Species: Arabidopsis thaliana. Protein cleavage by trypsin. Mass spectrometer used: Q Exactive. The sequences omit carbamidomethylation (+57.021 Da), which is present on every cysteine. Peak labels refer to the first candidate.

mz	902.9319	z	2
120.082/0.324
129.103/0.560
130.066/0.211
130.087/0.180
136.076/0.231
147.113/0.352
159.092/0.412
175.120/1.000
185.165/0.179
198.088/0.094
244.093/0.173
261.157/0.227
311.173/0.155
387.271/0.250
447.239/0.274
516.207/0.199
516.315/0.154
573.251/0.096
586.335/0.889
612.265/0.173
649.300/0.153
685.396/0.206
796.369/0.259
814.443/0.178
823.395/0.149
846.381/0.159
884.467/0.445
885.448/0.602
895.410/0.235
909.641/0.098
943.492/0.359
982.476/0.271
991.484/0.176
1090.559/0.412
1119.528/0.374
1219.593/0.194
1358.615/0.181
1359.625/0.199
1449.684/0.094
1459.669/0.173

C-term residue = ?
K, that is, lysine.

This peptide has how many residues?
15 residues.

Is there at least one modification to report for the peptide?
No modifications to list.

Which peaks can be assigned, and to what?
147.113 -> y1 +K, 261.157 -> y2 +N, 447.239 -> y3 +W, 649.300 -> y5 +SD, 796.369 -> y6 +F, 982.476 -> y8 +SV, 1119.528 -> y9 +H, 846.381 -> y14^2, 573.251 -> b5, 823.395 -> b7 +LH, 1358.615 -> b12, 129.103 -> y1-H2O, 130.087 -> y1-NH3, 991.484 -> b9-H2O, 120.082 -> imm. F, 159.092 -> imm. W, 1359.625 -> b12 13C

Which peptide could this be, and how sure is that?
  LSNEELHSVFSDWNK (near certain)